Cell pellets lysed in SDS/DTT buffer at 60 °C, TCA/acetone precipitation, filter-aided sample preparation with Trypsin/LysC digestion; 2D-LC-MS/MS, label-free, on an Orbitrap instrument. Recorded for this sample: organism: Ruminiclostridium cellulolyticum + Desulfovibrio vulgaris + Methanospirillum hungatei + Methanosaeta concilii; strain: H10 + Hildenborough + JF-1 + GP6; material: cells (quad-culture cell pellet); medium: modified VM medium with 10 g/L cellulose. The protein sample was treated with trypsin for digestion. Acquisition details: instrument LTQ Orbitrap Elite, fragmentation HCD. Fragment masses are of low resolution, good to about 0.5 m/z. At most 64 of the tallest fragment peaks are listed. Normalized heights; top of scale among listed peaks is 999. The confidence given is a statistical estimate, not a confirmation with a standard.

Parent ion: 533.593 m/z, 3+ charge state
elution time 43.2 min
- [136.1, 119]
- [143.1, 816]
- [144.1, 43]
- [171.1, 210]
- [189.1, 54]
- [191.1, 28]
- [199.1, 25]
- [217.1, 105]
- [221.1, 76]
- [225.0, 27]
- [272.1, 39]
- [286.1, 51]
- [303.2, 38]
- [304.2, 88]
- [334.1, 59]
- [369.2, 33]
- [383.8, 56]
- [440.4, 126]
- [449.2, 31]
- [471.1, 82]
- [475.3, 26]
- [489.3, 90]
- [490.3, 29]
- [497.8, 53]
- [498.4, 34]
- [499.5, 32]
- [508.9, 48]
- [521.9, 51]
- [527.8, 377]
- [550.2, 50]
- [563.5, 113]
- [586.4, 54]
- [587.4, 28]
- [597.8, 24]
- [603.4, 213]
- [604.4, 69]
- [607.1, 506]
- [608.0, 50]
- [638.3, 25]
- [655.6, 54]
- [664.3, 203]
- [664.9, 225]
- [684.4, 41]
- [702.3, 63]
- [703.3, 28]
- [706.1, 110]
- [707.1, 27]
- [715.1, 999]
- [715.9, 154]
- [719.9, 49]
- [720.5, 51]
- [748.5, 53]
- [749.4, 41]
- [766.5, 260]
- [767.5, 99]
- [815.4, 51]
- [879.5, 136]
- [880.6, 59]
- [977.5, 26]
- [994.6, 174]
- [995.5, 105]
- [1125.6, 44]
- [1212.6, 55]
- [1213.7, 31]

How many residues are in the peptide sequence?
13 residues in total.

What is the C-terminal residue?
Lysine, K.

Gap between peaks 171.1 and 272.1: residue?
The two peaks differ by 101.0; this matches threonine (T), residue mass 101.0.

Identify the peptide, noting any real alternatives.
GLTDSMDLYNWRK
Assignment confidence: confident
Next best: nothing close

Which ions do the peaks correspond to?
303.2 -> y2; 489.3 -> y3; 603.4 -> y4; 766.5 -> y5; 383.8 -> y5^2+; 879.5 -> y6; 440.4 -> y6^2+; 994.6 -> y7; 497.8 -> y7^2+; 1125.6 -> y8; 563.5 -> y8^2+; 1212.6 -> y9; 607.1 -> y9^2+; 664.3 -> y10^2+; 715.1 -> y11^2+; 171.1 -> b2; 272.1 -> b3; 586.4 -> y4-17; 748.5 -> y5-18; 977.5 -> y7-17; 706.1 -> y11-18^2+; 369.2 -> b4-18; 702.3 -> b7-18; 143.1 -> a2; 527.8 -> precursor-18^3+; 136.1 -> Y immonium; 490.3 -> y3 isotope; 604.4 -> y4 isotope; 703.3 -> b7-18 isotope; 767.5 -> y5 isotope; 880.6 -> y6 isotope; 995.5 -> y7 isotope; 1213.7 -> y9 isotope

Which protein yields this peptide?
Phage tail region protein (Ccel_1502, B8I228, Ruminiclostridium cellulolyticum), residues 68 to 80.